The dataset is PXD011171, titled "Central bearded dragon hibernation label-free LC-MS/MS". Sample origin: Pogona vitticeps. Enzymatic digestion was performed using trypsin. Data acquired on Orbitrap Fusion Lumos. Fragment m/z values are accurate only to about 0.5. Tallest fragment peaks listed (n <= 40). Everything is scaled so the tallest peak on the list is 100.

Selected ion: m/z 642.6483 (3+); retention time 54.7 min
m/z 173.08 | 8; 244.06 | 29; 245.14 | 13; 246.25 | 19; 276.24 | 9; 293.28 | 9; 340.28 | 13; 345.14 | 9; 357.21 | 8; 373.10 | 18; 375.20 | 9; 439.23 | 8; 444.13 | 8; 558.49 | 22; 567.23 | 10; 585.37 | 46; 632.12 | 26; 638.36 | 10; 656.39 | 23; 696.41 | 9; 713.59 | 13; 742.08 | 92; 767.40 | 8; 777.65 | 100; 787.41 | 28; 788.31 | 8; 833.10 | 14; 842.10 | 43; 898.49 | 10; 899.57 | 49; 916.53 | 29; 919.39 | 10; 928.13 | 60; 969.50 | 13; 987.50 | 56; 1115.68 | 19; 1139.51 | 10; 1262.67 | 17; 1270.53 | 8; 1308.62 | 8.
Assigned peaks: 246.25 -> y2, 375.20 -> y3, 585.37 -> y5, 293.28 -> y5^2+, 656.39 -> y6, 787.41 -> y7, 916.53 -> y8, 987.50 -> y9, 1115.68 -> y10, 558.49 -> y10^2+, 1262.67 -> y11, 632.12 -> y11^2+, 713.59 -> y12^2+, 742.08 -> y13^2+, 777.65 -> y14^2+, 842.10 -> y15^2+, 899.57 -> y16^2+, 928.13 -> y17^2+, 244.06 -> b3, 373.10 -> b4, 444.13 -> b5, 1139.51 -> b11, 1270.53 -> b12, 357.21 -> y3-H2O, 638.36 -> y6-H2O, 898.49 -> y8-H2O, 969.50 -> y9-H2O, 833.10 -> y15-H2O^2+, 767.40 -> b15-H2O^2+, 345.14 -> a4, 919.39 -> y17-NH3^2+ or y17-H2O^2+, 788.31 -> y7 iso1
Peptide call: AGDEAGYFKAEMAPIEVK
ID confidence: 0.99
Modifications: none | Molecular formula: C86H132N20O28S | Calculated monoisotopic mass: 1924.9241 Da | Mass error: -0.5 ppm | Cleavages seen: 15 of 17 | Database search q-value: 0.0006 | From protein: 3-ketoacyl-CoA thiolase, mitochondrial (ACAA2, A0A6J0VCB2) | Protein positions: 192-209 | Taxon: Pogona vitticeps | Measured neutral mass: 1924.923 Da